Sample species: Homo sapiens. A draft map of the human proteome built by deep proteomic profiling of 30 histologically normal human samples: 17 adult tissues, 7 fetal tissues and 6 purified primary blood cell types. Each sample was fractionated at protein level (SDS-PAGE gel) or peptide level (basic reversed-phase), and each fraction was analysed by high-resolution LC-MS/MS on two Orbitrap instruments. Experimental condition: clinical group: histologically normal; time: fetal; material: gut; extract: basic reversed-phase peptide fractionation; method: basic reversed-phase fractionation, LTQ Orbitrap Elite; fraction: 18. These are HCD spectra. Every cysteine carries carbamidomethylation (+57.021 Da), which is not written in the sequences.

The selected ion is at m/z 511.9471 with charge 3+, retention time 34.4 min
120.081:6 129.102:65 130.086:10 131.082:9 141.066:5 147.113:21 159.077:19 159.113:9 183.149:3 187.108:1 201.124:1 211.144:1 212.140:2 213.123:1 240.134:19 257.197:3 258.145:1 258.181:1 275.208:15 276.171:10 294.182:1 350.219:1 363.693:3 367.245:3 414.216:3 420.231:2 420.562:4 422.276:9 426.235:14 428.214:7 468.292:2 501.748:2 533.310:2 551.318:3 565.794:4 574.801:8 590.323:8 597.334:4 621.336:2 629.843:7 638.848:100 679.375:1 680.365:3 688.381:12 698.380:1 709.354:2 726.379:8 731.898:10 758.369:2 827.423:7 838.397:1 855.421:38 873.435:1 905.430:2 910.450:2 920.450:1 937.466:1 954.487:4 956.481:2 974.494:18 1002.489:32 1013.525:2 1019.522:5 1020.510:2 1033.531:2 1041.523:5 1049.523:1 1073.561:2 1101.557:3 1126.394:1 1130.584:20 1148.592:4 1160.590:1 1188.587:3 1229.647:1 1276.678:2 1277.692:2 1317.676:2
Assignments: y1 +K 147.11, y2 +K 275.21, y3 +F 422.28, y4 +E 551.32, y5 +E 680.37, y7 +TE 910.45, y9++ +LR 590.32, y10 +P 1276.68, y10++ 638.85, y10+++ 426.24, y11++ +V 688.38, y12++ +S 731.90, b2 +AS 159.08, b3 +V 258.15, y1-H2O 129.10, y1-NH3 130.09, y2-H2O 257.20, y2-NH3 258.18, y4-H2O 533.31, y8-NH3 1049.52, y10-H2O++ 629.84, y11-H2O++ 679.38, b2-H2O 141.07, b3-H2O 240.13, a2 131.08, internal-SV-CO 159.11, internal-PL-CO 183.15, internal-SV 187.11, internal-PL 211.14, internal-FK 276.17, internal-PLR 367.25, internal-PLRT 468.29, internal-PLRTE 597.33, internal-PLRTEE 726.38, imm F 120.08, y10 isotope 1277.69
Proposed sequence: ASVPLRTEEEFKK
Reliability: 99%
Mods: none
Calculated mass: 1532.8199 Da
Cleavages seen: 10 of 12
Species: Homo sapiens
Precursor neutral mass: 1532.819 Da
Order taken from the database: L5-R6, T7-E8